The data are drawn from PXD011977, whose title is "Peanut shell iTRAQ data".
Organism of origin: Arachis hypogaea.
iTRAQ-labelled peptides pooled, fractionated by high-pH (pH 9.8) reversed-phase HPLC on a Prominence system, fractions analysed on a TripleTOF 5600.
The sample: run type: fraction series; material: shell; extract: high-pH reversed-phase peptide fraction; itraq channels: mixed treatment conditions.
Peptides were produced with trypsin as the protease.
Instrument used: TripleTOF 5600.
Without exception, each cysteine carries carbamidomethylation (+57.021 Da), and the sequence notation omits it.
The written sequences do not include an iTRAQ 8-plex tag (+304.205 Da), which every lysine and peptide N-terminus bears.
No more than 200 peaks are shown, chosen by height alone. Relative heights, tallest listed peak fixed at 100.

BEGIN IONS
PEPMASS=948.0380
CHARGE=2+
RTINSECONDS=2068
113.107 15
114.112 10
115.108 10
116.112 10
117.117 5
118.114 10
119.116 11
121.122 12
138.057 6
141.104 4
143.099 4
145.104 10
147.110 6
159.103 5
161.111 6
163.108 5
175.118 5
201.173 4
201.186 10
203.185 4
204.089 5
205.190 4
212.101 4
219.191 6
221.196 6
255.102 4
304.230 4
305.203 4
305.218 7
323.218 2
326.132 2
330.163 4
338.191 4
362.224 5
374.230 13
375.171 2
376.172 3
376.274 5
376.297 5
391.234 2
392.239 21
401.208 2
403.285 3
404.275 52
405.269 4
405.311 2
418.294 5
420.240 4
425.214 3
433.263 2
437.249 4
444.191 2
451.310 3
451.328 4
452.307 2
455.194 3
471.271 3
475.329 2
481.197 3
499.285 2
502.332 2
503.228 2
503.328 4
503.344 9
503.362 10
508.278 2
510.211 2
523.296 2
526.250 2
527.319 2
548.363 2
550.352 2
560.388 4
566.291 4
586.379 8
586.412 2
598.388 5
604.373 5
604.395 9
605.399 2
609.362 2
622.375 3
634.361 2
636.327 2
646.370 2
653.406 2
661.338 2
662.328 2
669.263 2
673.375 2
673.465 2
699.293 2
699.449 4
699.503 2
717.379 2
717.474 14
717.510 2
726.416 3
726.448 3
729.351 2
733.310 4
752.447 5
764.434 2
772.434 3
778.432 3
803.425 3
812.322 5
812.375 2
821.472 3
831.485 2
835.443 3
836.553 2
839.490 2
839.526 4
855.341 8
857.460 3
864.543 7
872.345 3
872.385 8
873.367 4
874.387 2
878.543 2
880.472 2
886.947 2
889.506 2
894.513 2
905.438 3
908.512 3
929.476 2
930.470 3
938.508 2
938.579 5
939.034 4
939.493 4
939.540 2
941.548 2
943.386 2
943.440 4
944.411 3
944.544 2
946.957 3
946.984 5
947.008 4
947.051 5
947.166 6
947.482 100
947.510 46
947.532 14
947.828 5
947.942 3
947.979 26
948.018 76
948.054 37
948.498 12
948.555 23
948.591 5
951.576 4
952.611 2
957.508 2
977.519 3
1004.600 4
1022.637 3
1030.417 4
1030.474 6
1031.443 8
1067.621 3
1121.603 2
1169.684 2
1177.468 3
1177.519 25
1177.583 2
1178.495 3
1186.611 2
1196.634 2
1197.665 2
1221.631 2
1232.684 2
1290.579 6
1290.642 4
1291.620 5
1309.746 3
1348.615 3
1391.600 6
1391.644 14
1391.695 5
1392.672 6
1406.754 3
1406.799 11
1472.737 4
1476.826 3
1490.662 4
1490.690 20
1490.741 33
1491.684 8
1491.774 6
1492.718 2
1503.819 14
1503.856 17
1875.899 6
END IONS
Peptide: SPPIEEVIQAGVVPR
ID confidence: 0.90
Monoisotopic mass: 1894.0831 Da | Share of listed intensity explained: 15% | Bond coverage: 7 of 14 | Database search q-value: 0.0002 | Order taken from the database: I4-E5, V7-I8, Q9-P14
Identified fragments: 113.11: reporter ion; 114.11: reporter ion; 115.11: reporter ion; 116.11: reporter ion; 117.12: reporter ion; 118.11: reporter ion; 119.12: reporter ion; 121.12: reporter ion; 175.12: y1; 646.37: y12-H2O++; 938.58: y9; 939.03: parent-H2O++; 939.54: parent-H2O++ isotope; 948.05: parent++; 948.56: parent++ isotope; 1067.62: y10; 1169.68: b8; 1309.75: y12; 1406.80: y13; 1503.86: y14